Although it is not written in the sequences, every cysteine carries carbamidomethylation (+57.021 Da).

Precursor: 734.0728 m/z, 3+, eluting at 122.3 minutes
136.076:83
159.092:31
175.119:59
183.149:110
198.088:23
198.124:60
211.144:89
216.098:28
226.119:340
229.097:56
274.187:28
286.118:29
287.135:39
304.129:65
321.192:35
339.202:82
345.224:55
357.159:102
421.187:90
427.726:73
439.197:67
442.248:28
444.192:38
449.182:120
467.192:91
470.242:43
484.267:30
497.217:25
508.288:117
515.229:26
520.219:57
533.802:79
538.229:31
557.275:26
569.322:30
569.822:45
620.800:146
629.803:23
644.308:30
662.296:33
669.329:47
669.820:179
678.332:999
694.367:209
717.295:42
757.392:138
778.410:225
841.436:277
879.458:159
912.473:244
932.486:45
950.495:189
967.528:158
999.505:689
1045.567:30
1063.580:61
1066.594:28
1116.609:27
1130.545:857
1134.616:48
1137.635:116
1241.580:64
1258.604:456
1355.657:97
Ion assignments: y1 +R at 175.119; y6 at 778.410; y7 +T at 879.458; y8 +A at 950.495; y9 +I at 1063.580; y10 +A at 1134.616; b5 at 644.308; b6 +L at 757.392; b7 2+ +P at 427.726; b8 +L at 967.528; b8 2+ at 484.267; b9 +V at 1066.594; b9 2+ at 533.802; b10 +A at 1137.635; b10 2+ at 569.322; y8-H2O at 932.486; y9-H2O at 1045.567; y10-H2O at 1116.609; immonium Y at 136.076
Best candidate: K[+42.0106]CDVVLPLVAIATPIEYTR 85%
Modified residues: acetylation on K1; Elemental formula: C100H166N24O29S; Theoretical neutral mass: 2199.1973 Da; Cleavages seen: 10 of 18; Neutral mass: 2199.197 Da

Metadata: Cleaved with trypsin. The peptides were measured on Orbitrap Fusion Lumos.